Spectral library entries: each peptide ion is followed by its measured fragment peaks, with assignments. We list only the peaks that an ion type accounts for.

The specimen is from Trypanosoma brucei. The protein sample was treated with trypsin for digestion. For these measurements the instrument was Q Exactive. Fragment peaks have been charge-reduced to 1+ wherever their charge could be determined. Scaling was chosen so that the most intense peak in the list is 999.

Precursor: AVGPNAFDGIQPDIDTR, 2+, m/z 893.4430
101.072 87 Imm-Q
120.081 137 Imm-F
143.118 130 a2
155.082 70 internal GP
171.113 102 b2
175.119 219 y1
200.140 112 a3
212.103 154 internal PN
228.135 124 b3
269.125 128 internal GPN
276.167 854 y2
283.142 138 internal PNA
340.163 217 internal GPNA
391.195 133 y3
422.204 213 b5-17
493.241 95 b6-17
504.280 260 y4
510.269 103 b6
602.257 158 internal PNAFDG
716.358 999 y6
754.355 81 b8-18
772.368 84 b8
826.401 100 y7-18
827.396 206 y7-17
844.416 506 y7
957.497 98 y8
1014.523 748 y9
1129.552 787 y10
1276.621 576 y11
1347.655 122 y12
Posterior probability: 99%

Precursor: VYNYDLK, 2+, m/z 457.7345
129.103 472 y1-18
130.087 187 y1-17
136.076 999 Imm-Y
147.113 316 y1
235.144 448 a2
260.197 343 y2
263.139 85 b2
375.225 165 y3
393.141 219 internal NYD
538.290 113 y4
556.204 65 internal YNYD
635.306 113 y5-17
652.332 394 y5
815.393 367 y6
Posterior probability: 99%